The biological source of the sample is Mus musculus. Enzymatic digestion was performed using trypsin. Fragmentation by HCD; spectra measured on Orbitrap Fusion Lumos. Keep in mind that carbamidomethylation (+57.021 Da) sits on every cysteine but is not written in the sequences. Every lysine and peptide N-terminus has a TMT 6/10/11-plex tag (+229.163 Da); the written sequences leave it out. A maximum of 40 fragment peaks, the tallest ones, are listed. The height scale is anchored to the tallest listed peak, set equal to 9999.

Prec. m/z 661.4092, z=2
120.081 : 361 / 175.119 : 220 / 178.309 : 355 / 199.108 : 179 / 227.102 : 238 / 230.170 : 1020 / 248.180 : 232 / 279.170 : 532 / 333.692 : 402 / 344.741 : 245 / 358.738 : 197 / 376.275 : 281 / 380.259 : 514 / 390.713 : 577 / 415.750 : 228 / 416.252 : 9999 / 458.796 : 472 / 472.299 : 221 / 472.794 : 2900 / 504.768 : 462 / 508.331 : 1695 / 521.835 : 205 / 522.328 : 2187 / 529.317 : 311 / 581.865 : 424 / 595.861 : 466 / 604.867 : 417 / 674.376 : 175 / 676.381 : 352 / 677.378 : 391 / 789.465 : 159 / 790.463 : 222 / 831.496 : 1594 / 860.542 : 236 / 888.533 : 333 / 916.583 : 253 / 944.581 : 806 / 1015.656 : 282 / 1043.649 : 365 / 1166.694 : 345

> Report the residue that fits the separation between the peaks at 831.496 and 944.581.
The residue mass of leucine or isoleucine (L/I) is 113.084, which matches the gap of 113.085.

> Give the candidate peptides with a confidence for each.
KEDLVFI 0.90

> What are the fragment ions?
{"279.170": "y2+", "831.496": "b3+", "944.581": "b4+", "472.794": "b4++", "1043.649": "b5+", "522.328": "b5++", "595.861": "b6++", "916.583": "a4+", "1015.656": "a5+", "120.081": "imm F", "230.170": "whole tag"}

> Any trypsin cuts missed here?
1; cleavage was missed after K1.

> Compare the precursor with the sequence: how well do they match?
Expected m/z 661.4102; deviation -1.5 ppm.